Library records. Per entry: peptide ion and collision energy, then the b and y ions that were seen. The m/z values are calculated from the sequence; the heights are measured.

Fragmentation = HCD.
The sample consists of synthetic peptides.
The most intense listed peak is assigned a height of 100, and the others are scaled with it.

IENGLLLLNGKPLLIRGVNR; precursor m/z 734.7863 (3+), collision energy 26
175.119 4 y1
243.134 20 b2
357.177 5 b3
414.198 14 b4
445.252 2 y4
519.333 12 y9^2
527.282 14 b5
583.380 4 y10^2
611.891 20 y11^2
640.366 11 b6
668.912 54 y12^2
725.454 81 y13^2
753.451 8 b7
781.996 96 y14^2
838.538 100 y15^2
895.080 15 y16^2
923.591 18 y17^2
980.613 53 y18^2
1045.134 8 y19^2

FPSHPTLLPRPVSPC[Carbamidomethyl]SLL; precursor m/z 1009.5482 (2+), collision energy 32
469.219 58 b4
775.442 6 y14^2
843.972 20 y15^2
887.459 23 b16^2
887.488 23 y16^2
893.488 7 b8
936.014 7 y17^2
944.001 24 b17^2
1125.609 52 y10
1238.693 19 y11
1452.824 10 y13
1549.877 100 y14

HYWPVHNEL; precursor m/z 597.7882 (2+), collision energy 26
132.102 14 y1
301.130 98 b2
375.187 12 y3
410.698 30 b6^2
467.720 61 b7^2
487.209 33 b3
512.246 40 y4
532.241 100 b8^2
611.315 5 y5
683.330 34 b5
708.367 58 y6
820.389 24 b6
894.447 88 y7
934.432 4 b7
1057.510 33 y8

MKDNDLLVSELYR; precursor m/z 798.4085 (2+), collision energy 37
175.119 42 y1
260.143 16 b2
338.182 11 y2
375.170 21 b3
451.266 25 y3
489.213 5 b4
580.309 10 y4
667.341 69 y5
717.324 5 b6
732.888 11 y12^2
766.409 83 y6
830.408 4 b7
879.493 100 y7
992.578 78 y8
1107.604 32 y9
1221.647 38 y10
1336.674 83 y11
1464.769 2 y12